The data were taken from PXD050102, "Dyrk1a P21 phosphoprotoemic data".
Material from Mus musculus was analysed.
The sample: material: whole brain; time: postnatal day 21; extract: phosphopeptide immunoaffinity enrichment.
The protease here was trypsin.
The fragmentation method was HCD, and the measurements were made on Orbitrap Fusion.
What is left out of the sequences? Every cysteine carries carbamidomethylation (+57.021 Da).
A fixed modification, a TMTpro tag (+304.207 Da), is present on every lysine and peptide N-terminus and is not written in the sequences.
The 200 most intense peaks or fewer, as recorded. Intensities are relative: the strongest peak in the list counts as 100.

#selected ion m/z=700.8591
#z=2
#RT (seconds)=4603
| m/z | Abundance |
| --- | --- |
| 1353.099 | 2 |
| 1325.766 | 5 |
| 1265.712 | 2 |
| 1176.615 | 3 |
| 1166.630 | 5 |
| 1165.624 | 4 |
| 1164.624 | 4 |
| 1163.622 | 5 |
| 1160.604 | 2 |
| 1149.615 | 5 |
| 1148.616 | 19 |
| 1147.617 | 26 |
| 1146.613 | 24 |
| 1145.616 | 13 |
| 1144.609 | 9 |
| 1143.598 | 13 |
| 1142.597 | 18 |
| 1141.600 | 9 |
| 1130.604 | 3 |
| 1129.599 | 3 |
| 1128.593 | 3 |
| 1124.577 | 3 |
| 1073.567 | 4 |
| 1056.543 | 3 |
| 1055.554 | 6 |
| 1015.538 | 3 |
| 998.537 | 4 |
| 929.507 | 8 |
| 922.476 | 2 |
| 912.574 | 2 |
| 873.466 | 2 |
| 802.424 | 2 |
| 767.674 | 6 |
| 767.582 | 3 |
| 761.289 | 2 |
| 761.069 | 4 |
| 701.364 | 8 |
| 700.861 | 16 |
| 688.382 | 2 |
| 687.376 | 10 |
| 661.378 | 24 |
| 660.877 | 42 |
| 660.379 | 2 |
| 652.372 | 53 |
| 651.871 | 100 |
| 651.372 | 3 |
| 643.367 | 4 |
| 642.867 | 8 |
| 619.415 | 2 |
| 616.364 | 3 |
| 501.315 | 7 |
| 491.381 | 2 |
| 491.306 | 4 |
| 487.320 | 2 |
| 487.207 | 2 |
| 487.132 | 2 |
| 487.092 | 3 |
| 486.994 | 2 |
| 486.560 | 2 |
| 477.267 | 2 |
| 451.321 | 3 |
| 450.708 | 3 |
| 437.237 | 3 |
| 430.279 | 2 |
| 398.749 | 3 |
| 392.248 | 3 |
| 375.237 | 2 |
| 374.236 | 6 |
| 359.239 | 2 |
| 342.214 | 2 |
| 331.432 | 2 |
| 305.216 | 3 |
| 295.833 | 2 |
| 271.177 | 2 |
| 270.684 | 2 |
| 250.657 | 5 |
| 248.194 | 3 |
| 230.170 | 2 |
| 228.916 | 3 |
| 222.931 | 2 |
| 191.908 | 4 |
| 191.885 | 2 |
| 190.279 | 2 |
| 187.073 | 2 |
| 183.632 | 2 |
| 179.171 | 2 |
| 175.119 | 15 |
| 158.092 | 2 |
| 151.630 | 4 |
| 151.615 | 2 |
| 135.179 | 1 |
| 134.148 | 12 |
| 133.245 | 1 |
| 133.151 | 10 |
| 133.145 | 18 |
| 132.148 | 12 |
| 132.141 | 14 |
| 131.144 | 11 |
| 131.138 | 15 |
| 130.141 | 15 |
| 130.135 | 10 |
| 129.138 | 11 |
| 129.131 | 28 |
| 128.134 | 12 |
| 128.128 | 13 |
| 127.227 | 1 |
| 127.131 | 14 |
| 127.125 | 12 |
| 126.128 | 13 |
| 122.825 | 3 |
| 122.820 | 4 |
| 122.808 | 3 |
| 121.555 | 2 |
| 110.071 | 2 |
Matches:
* S(ph)LEGEAAALR (confidence 99%)
Modified residues: phosphorylation on S1 | Formula: C50[13C]7H99N14[15N]2O22P | Mass error: +0.2 ppm | Cleavages seen: 6 of 9 | Protein's organism: Mus musculus | Residues whose order the peaks leave open: L2-E3, G4-E5, A8-L9
Matched peaks:
p-H3PO4++ 651.87
p-H3PO4++ isotope 652.37
reporter 129.13
reporter 133.15
p++ 700.86
y1 175.12
reporter 131.14
reporter 130.14
reporter 127.13
reporter 132.14
reporter 128.13
reporter 126.13
reporter 134.15
reporter 128.13
reporter 127.13
reporter 132.15
reporter 131.14
reporter 129.14
reporter 133.15
y7 687.38
reporter 130.14
p++ isotope 701.36
y9 929.51
y5 501.32
b8-H3PO4 1015.54
tag ion 305.22
b3-H3PO4 616.36
y2-NH3 271.18
y3-NH3 342.21
y4 430.28
b6-H3PO4 873.47
y7 isotope 688.38
y1-NH3 158.09
y3 359.24
b5-H3PO4 802.42
b2-H3PO4 487.32